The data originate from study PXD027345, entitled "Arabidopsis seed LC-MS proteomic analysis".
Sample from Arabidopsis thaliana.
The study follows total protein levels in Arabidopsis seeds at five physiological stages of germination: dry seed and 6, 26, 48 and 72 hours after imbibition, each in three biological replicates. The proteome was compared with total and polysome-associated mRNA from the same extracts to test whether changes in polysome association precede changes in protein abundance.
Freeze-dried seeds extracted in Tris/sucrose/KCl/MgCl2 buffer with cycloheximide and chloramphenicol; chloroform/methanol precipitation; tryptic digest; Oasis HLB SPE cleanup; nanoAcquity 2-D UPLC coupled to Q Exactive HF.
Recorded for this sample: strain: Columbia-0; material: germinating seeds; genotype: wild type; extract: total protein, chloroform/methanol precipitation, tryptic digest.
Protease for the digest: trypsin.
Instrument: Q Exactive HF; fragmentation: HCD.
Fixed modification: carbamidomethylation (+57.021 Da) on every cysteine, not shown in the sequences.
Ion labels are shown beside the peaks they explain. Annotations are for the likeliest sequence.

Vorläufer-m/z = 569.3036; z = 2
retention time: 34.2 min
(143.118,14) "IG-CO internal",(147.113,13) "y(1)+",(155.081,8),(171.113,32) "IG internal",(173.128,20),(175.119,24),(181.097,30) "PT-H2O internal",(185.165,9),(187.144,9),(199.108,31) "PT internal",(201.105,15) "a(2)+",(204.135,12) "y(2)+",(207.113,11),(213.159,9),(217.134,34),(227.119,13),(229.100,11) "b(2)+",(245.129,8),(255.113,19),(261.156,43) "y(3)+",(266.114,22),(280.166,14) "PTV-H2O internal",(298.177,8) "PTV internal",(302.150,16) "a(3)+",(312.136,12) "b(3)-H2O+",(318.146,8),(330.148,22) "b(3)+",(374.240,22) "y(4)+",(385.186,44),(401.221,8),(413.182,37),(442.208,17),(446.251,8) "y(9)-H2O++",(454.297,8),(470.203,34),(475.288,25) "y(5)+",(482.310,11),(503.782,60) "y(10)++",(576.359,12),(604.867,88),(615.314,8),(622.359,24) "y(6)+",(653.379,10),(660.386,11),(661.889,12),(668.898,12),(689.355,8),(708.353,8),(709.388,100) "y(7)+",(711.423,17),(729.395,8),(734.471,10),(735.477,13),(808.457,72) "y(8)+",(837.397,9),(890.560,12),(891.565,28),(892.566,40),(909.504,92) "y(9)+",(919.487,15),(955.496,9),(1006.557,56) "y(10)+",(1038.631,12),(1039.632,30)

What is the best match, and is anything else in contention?
MPTVSFTIGGK
Chance of being right: 99%